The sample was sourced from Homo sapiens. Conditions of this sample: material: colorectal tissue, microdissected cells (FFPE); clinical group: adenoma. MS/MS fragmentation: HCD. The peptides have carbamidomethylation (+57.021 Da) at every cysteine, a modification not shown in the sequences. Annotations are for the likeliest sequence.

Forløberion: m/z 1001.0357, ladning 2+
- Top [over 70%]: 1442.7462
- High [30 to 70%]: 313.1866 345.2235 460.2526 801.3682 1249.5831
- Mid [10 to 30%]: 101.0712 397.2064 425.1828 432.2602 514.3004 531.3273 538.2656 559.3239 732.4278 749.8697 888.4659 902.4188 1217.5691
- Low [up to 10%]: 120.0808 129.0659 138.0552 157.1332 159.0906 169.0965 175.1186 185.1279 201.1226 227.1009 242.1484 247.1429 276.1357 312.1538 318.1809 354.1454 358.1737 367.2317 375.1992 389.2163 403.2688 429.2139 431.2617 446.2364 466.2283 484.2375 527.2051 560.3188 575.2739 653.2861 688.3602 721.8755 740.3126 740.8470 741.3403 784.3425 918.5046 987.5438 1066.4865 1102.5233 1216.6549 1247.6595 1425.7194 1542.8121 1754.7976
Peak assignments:
175.1186,y1
345.2235,y3
575.2739,y5
688.3602,y6
987.5438,y9
1216.6549,y11
1442.7462,y13
721.8755,y13++
185.1279,b2
313.1866,b3
460.2526,b4
559.3239,b5
1425.7194,y13-NH3
157.1332,a2
432.2602,a4
531.3273,a5
201.1226,int(SL)
227.1009,int(PE)
242.1484,int(LQ)
247.1429,int(FV)
276.1357,int(QF)
375.1992,int(QFV)
389.2163,int(LQF)
101.0712,immonium Q
120.0808,immonium F
Call: ALQFVPETQVSLLDN(deam)GLR
Chance of being right: 0.99
Runners-up: n/a
Modified residues: deamidation on N15
Mass error: -0.5 ppm
Matched intensity: 52%
Bond coverage: 10 of 17
Protein's organism: Homo sapiens
Neutral mass: 2000.057 Da